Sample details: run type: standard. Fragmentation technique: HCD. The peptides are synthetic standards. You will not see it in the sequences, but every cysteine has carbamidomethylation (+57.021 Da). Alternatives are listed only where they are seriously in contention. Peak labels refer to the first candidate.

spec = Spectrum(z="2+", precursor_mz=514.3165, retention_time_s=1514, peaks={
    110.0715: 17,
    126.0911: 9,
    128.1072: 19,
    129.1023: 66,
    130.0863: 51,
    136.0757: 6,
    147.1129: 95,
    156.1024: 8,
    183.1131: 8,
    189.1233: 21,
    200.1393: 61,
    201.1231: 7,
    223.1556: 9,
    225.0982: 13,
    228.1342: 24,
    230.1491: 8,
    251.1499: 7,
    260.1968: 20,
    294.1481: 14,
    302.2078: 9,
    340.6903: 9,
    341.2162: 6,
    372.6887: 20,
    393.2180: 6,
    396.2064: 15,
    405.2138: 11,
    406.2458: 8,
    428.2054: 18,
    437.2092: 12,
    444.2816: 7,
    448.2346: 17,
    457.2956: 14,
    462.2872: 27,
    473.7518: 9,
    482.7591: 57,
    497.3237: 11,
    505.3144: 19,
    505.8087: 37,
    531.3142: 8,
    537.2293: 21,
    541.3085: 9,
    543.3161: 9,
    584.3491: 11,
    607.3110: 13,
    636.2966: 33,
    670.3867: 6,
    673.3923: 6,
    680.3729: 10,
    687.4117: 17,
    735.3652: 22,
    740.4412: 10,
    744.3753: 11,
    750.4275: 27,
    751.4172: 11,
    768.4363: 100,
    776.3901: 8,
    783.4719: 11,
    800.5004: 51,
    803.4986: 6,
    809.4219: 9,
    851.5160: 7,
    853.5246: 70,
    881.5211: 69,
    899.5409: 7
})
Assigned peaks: 147.1129 (y1), 260.1968 (y2), 444.2816 (y4), 531.3142 (y5), 687.4117 (y6), 800.5004 (y7), 457.2956 (y8^2), 228.1342 (b2), 341.2162 (b3), 497.3237 (b4), 584.3491 (b5), 768.4363 (b7), 881.5211 (b8), 129.1023 (y1-H2O), 130.0863 (y1-NH3), 670.3867 (y6-NH3), 783.4719 (y7-NH3), 750.4275 (b7-H2O), 751.4172 (b7-NH3), 200.1393 (a2), 740.4412 (a7), 853.5246 (a8), 505.3144 (precursor-H2O^2), 505.8087 (precursor-NH3^2), 183.1131 (int SI-H2O), 201.1231 (int SI)
Match: NLLRSPSIK 0.99
Modifications: none; Chemical formula: C45H82N14O13; Monoisotopic mass: 1026.6186 Da; Precursor error: -0.1 ppm; Bonds covered: 7 of 8; Measured neutral mass: 1026.618 Da; Residues the ladder does not order: P6-S7